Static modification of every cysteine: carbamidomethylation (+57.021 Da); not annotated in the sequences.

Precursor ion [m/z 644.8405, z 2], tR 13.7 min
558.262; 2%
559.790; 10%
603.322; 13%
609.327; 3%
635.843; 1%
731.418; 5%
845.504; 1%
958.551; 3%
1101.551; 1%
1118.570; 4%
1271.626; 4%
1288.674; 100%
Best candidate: AVCNLKPVTMR [99%]
Modified residues: only the fixed ones
Formula: C54H97N17O15S2
Theoretical neutral mass: 1287.6791 Da
Error: -9.8 ppm
Share of listed intensity explained: 97%
Bonds covered: 5 of 10
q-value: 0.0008
Peptide ends: one end was not made by the enzyme
Fragment assignments:
  558.262 b5
  559.790 y9(2+)
  603.322 y5
  609.327 y10(2+)
  635.843 parent-H2O(2+)
  731.418 y6
  958.551 y8
  1101.551 y9-NH3
  1118.570 y9
  1288.674 parent

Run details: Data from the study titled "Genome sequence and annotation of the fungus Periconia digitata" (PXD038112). Sample species: Periconia digitata. Recorded for this sample: strain: Y3 (CNCM I-4278); material: mycelium. Proteolysis was carried out with trypsin. Instrument for these spectra: timsTOF Pro.